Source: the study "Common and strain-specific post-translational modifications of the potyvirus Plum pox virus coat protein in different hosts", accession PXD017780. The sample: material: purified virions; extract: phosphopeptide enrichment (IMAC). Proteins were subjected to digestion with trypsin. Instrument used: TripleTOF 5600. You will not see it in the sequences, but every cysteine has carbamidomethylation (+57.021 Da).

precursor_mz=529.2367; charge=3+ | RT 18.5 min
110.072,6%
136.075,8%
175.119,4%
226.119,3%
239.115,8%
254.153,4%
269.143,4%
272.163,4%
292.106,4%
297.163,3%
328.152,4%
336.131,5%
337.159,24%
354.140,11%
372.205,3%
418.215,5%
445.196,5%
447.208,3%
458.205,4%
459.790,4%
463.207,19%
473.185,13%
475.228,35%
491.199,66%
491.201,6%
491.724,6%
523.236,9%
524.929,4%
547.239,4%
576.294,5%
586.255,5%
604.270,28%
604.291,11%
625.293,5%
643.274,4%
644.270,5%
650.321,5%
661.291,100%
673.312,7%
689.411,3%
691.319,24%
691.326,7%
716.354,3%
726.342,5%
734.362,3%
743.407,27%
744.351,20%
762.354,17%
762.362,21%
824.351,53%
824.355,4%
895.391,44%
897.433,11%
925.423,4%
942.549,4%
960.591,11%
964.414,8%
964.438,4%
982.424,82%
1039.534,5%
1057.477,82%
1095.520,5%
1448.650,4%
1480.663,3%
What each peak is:
* 110.07 = H immonium
* 136.08 = Y immonium
* 175.12 = y1+
* 239.12 = b2+
* 254.15 = int ISA-H2O
* 272.16 = int ISA
* 336.13 = b3-H2O+
* 337.16 = b6-H2O++
* 354.14 = b3+
* 458.21 = y4-NH3+
* 463.21 = b8++
* 473.19 = b4-H2O+
* 475.23 = y4+
* 491.20 = b4+
* 491.72 = b9++
* 523.24 = parent-H2O+++
* 547.24 = b10-H2O++
* 576.29 = a5+
* 586.26 = y5-H2O+
* 604.27 = y5+
* 604.29 = b5+
* 643.27 = y6-H2O+
* 644.27 = y6-NH3+
* 661.29 = y6+
* 673.31 = b6-H2O+
* 691.32 = b6+
* 734.36 = a7+
* 744.35 = b7-H2O+
* 762.35 = b7+
* 824.36 = y7+
* 895.39 = y8+
* 925.42 = b8+
* 964.41 = y9-H2O+
* 964.44 = b9-H2O+
* 982.42 = b9+
* 1095.52 = y10+
* 1448.65 = y13+
Rank 1: HTDHISAYGEGNER
Reliability: 99%
Mods: none
Elemental formula: C65H96N22O25
Calculated monoisotopic mass: 1584.6917 Da
Error: -2.2 ppm
Bond coverage: 11 of 13
Neutral mass: 1584.688 Da
Residues the ladder does not order: G11-E13